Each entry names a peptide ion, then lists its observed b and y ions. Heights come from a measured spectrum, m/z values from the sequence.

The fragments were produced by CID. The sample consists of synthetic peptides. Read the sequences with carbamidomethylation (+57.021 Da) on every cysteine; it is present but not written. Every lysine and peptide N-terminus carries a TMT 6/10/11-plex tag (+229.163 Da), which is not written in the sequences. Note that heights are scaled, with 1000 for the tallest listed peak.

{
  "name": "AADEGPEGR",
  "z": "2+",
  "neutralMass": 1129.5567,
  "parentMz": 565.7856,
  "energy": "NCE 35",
  "peaks": [[175.119, 40, "y1+"], [232.140, 210, "y2+"], [301.207, 50, "b1+"], [361.183, 20, "y3+"], [372.244, 50, "b2+"], [415.686, 20, "y8++"], [458.236, 80, "y4+"], [487.271, 1000, "b3+"], [515.257, 480, "y5+"], [616.314, 360, "b4+"], [644.300, 710, "y6+"], [673.335, 130, "b5+"], [759.327, 30, "y7+"], [770.388, 30, "b6+"], [830.364, 70, "y8+"], [899.431, 310, "b7+"], [956.452, 80, "b8+"]]
}

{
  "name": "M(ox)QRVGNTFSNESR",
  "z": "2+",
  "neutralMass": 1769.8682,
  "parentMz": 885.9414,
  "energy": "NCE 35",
  "peaks": [[262.151, 430, "y2+"], [377.206, 50, "b1+"], [391.194, 10, "y3+"], [505.264, 70, "b2+"], [506.228, 20, "y9++"], [555.762, 60, "y10++"], [590.311, 30, "b8++"], [592.269, 80, "y5+"], [633.827, 30, "b9++"], [661.365, 170, "b3+"], [690.848, 50, "b10++"], [697.842, 260, "y12++"], [739.337, 180, "y6+"], [755.370, 220, "b11++"], [760.434, 140, "b4+"], [798.885, 270, "b12++"], [817.455, 20, "b5+"], [840.385, 250, "y7+"], [931.498, 60, "b6+"], [954.428, 10, "y8+"], [1011.449, 120, "y9+"], [1032.546, 40, "b7+"], [1110.517, 220, "y10+"], [1179.614, 60, "b8+"], [1266.646, 30, "b9+"], [1380.689, 60, "b10+"], [1394.677, 30, "y12+"], [1509.732, 1000, "b11+"], [1596.764, 140, "b12+"]]
}

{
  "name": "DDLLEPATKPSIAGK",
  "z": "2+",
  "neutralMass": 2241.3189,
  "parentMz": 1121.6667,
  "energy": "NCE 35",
  "peaks": [[345.197, 40, "b1+"], [376.276, 110, "y1+"], [433.297, 20, "y2+"], [460.224, 230, "b2+"], [504.334, 70, "y3+"], [573.308, 130, "b3+"], [617.418, 70, "y4+"], [630.408, 20, "y8++"], [665.927, 40, "y9++"], [686.392, 360, "b4+"], [704.450, 40, "y5+"], [714.453, 280, "y10++"], [721.419, 110, "b9++"], [769.945, 90, "b10++"], [778.974, 70, "y11++"], [801.503, 420, "y6+"], [813.461, 20, "b11++"], [815.435, 740, "b5+"], [835.516, 80, "y12++"], [870.003, 170, "b12++"], [892.058, 340, "y13++"], [934.032, 180, "b14++"], [949.572, 400, "y14++"], [983.525, 40, "b7+"], [1084.572, 240, "b8+"], [1158.761, 170, "y7+"], [1259.809, 110, "y8+"], [1330.846, 80, "y9+"], [1427.899, 1000, "y10+"], [1441.830, 330, "b9+"], [1538.883, 140, "b10+"], [1556.941, 170, "y11+"], [1670.025, 40, "y12+"], [1738.999, 40, "b12+"], [1783.109, 140, "y13+"], [1810.036, 70, "b13+"], [1867.058, 50, "b14+"], [1898.136, 110, "y14+"]]
}

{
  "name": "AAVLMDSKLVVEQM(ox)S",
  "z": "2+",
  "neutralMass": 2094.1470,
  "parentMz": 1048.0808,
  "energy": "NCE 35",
  "peaks": [[301.207, 29, "b1+"], [372.244, 100, "b2+"], [471.313, 186, "b3+"], [584.397, 143, "b4+"], [637.881, 86, "b8++"], [690.866, 14, "y10++"], [694.423, 229, "b9++"], [708.323, 14, "y6+"], [715.437, 86, "b5+"], [743.957, 271, "b10++"], [756.386, 43, "y11++"], [793.491, 571, "b11++"], [812.928, 29, "y12++"], [830.464, 414, "b6+"], [858.013, 443, "b12++"], [862.462, 43, "y13++"], [897.981, 857, "y14++"], [917.496, 43, "b7+"], [922.042, 671, "b13++"], [995.560, 1000, "b14++"], [1178.665, 14, "y8+"], [1265.697, 186, "y9+"], [1274.754, 57, "b8+"], [1380.724, 43, "y10+"], [1387.838, 100, "b9+"], [1486.907, 157, "b10+"], [1511.765, 71, "y11+"], [1585.975, 129, "b11+"], [1624.849, 43, "y12+"], [1715.018, 71, "b12+"], [1723.917, 43, "y13+"], [1794.954, 29, "y14+"]]
}

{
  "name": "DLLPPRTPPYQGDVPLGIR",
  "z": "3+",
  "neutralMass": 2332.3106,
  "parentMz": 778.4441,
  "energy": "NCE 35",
  "peaks": [[327.719, 10, "y6++"], [345.224, 250, "y3+"], [458.309, 260, "y4+"], [461.290, 110, "b6++"], [477.772, 10, "y9++"], [511.813, 50, "b7++"], [555.361, 100, "y5+"], [559.304, 30, "y10++"], [560.340, 40, "b8++"], [571.365, 490, "b3+"], [608.866, 50, "b9++"], [654.430, 1000, "y6+"], [656.356, 300, "y12++"], [668.418, 70, "b4+"], [690.398, 100, "b10++"], [706.880, 70, "y13++"], [754.427, 150, "b11++"], [765.471, 180, "b5+"], [769.457, 340, "y7+"], [782.938, 40, "b12++"], [784.931, 50, "y14++"], [826.478, 100, "y8+"], [833.457, 40, "y15++"], [840.451, 800, "b13++"], [881.984, 630, "y16++"], [889.986, 200, "b14++"], [921.572, 60, "b6+"], [938.526, 260, "y17++"], [954.537, 60, "y9+"], [995.068, 290, "y18++"], [1022.620, 40, "b7+"], [1023.565, 220, "b17++"], [1080.107, 230, "b18++"], [1117.600, 30, "y10+"], [1214.653, 50, "y11+"], [1216.725, 10, "b9+"], [1311.706, 170, "y12+"], [1412.753, 50, "y13+"], [1778.964, 20, "b14+"]]
}

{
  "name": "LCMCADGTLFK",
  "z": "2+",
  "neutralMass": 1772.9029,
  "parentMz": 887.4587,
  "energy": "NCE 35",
  "peaks": [[343.254, 100, "b1+"], [376.276, 200, "y1+"], [503.285, 110, "b2+"], [523.344, 170, "y2+"], [634.325, 70, "b3+"], [636.428, 100, "y3+"], [716.335, 10, "y10++"], [737.476, 40, "y4+"], [794.356, 1000, "b4+"], [865.393, 220, "b5+"], [909.524, 90, "y6+"], [980.420, 1000, "b6+"], [1037.442, 40, "b7+"], [1138.489, 90, "b8+"], [1140.592, 110, "y8+"], [1251.573, 100, "b9+"], [1271.633, 90, "y9+"], [1398.642, 140, "b10+"], [1431.663, 170, "y10+"]]
}

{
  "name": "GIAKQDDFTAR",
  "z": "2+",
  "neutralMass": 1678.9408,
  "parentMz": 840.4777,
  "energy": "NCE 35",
  "peaks": [[287.192, 30, "b1+"], [347.204, 20, "y3+"], [400.276, 50, "b2+"], [471.313, 40, "b3+"], [478.818, 10, "b5++"], [494.272, 920, "y4+"], [536.332, 130, "b6++"], [593.845, 170, "b7++"], [605.325, 20, "y8++"], [609.299, 820, "y5+"], [640.843, 40, "y9++"], [667.379, 40, "b8++"], [697.385, 40, "y10++"], [717.903, 60, "b9++"], [724.326, 60, "y6+"], [753.422, 140, "b10++"], [828.571, 70, "b4+"], [852.385, 40, "y7+"], [956.629, 70, "b5+"], [1071.656, 930, "b6+"], [1186.683, 1000, "b7+"], [1209.642, 50, "y8+"], [1280.680, 80, "y9+"], [1333.752, 20, "b8+"], [1393.764, 10, "y10+"], [1434.799, 30, "b9+"], [1505.836, 120, "b10+"]]
}

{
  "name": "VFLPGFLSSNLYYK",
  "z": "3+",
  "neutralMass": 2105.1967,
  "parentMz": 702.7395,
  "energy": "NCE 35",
  "peaks": [[329.239, 32, "b1+"], [376.276, 681, "y1+"], [465.268, 21, "y5++"], [476.307, 74, "b2+"], [508.784, 32, "y6++"], [539.339, 1000, "y2+"], [552.300, 53, "y7++"], [589.391, 532, "b3+"], [608.842, 32, "y8++"], [682.377, 106, "y9++"], [686.444, 85, "b4+"], [743.465, 85, "b5+"], [759.414, 21, "y11++"], [815.486, 106, "y4+"], [889.490, 21, "y13++"], [890.534, 277, "b6+"], [929.529, 74, "y5+"], [1003.618, 213, "b7+"], [1016.561, 21, "y6+"], [1090.650, 64, "b8+"], [1103.593, 32, "y7+"], [1177.682, 32, "b9+"], [1291.725, 43, "b10+"]]
}

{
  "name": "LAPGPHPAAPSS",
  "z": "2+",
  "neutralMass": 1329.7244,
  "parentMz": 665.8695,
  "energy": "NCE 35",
  "peaks": [[290.135, 80, "y3+"], [343.254, 30, "b1+"], [361.172, 40, "y4+"], [401.742, 120, "b6++"], [414.291, 80, "b2+"], [450.269, 40, "b7++"], [485.787, 450, "b8++"], [511.344, 10, "b3+"], [521.306, 1000, "b9++"], [529.262, 190, "y6+"], [568.366, 50, "b4+"], [569.832, 30, "b10++"], [613.348, 50, "b11++"], [802.477, 400, "b6+"], [917.448, 60, "y10+"], [970.567, 40, "b8+"], [988.485, 10, "y11+"], [1041.604, 100, "b9+"]]
}

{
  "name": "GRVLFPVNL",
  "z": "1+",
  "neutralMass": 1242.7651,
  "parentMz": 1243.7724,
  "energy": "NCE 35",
  "peaks": [[442.266, 29, "y4+"], [443.293, 118, "b2+"], [542.361, 74, "b3+"], [589.334, 74, "y5+"], [655.445, 177, "b4+"], [802.514, 397, "b5+"], [899.566, 44, "b6+"], [957.588, 88, "y8+"], [998.635, 265, "b7+"], [1112.678, 1000, "b8+"]]
}

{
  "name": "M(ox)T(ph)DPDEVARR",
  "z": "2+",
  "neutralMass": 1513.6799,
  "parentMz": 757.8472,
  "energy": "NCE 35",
  "peaks": [[377.206, 20, "b1+"], [501.326, 40, "y4+"], [558.220, 40, "b2+"], [569.748, 10, "y9++"], [630.368, 470, "y5+"], [670.791, 20, "b9++"], [673.247, 860, "b3+"], [745.395, 10, "y6+"], [842.448, 1000, "y7+"], [885.326, 220, "b5+"], [957.475, 100, "y8+"], [1014.369, 30, "b6+"], [1113.437, 10, "b7+"], [1138.489, 20, "y9+"], [1340.575, 30, "b9+"]]
}

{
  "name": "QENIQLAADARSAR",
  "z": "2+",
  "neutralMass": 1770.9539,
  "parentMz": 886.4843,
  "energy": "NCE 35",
  "peaks": [[333.188, 40, "y3+"], [358.229, 60, "b1+"], [487.271, 120, "b2+"], [560.326, 570, "y5+"], [601.314, 120, "b3+"], [643.352, 60, "y12++"], [675.353, 30, "y6+"], [707.873, 10, "y13++"], [714.398, 120, "b4+"], [720.394, 40, "b11++"], [746.390, 20, "y7+"], [763.910, 30, "b12++"], [799.428, 260, "b13++"], [817.427, 30, "y8+"], [842.457, 200, "b5+"], [930.512, 20, "y9+"], [955.541, 130, "b6+"], [1026.578, 110, "b7+"], [1058.570, 20, "y10+"], [1097.615, 90, "b8+"], [1171.654, 20, "y11+"], [1212.642, 1000, "b9+"], [1283.679, 20, "b10+"], [1285.697, 50, "y12+"], [1439.780, 30, "b11+"], [1597.850, 60, "b13+"]]
}

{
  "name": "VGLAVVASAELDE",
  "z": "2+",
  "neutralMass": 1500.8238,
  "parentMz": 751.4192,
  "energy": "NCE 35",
  "peaks": [[263.087, 54, "y2+"], [329.239, 107, "b1+"], [376.171, 179, "y3+"], [386.260, 36, "b2+"], [499.344, 268, "b3+"], [505.214, 286, "y4+"], [570.381, 196, "b4+"], [576.251, 286, "y5+"], [663.283, 678, "y6+"], [669.450, 1000, "b5+"], [734.320, 625, "y7+"], [768.518, 554, "b6+"], [833.389, 357, "y8+"], [839.555, 607, "b7+"], [926.587, 429, "b8+"], [932.457, 54, "y9+"], [997.624, 321, "b9+"], [1003.494, 71, "y10+"], [1126.667, 268, "b10+"], [1173.600, 179, "y12+"], [1239.751, 89, "b11+"], [1354.778, 107, "b12+"]]
}